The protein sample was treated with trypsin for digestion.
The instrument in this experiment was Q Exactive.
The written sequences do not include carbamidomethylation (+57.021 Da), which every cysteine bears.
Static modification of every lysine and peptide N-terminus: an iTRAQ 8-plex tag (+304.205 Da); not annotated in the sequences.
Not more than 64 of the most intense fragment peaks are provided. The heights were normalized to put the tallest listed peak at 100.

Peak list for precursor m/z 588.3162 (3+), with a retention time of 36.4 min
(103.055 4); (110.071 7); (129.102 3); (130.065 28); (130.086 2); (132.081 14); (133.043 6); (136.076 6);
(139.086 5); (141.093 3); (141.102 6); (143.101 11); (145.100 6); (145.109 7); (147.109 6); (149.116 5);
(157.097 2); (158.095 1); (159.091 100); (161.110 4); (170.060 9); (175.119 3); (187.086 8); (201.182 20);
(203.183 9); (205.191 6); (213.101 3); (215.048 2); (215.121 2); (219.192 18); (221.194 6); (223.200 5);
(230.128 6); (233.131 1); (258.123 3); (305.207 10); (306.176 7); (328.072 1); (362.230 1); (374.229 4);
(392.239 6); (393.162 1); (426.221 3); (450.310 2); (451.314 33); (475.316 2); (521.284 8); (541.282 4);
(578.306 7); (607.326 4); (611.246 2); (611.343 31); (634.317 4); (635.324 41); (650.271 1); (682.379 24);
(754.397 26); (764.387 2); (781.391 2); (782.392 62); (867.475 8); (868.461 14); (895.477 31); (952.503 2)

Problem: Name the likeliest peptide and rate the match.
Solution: SEGGFIWACK
How sure: near certain, 99%
Alternative assignments: none in contention

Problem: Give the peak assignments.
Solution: {"133.04": "immonium C(cam)", "159.09": "immonium W", "230.13": "int WA-CO", "258.12": "int WA", "306.18": "y2++", "392.24": "b1", "426.22": "y4-NH3++", "451.31": "y1", "521.28": "b2", "578.31": "b3", "607.33": "a4", "611.34": "y2", "635.32": "b4", "682.38": "y3", "754.40": "a5", "764.39": "b5-H2O", "782.39": "b5", "867.48": "a6", "868.46": "y4", "895.48": "b6"}

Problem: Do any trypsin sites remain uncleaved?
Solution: No.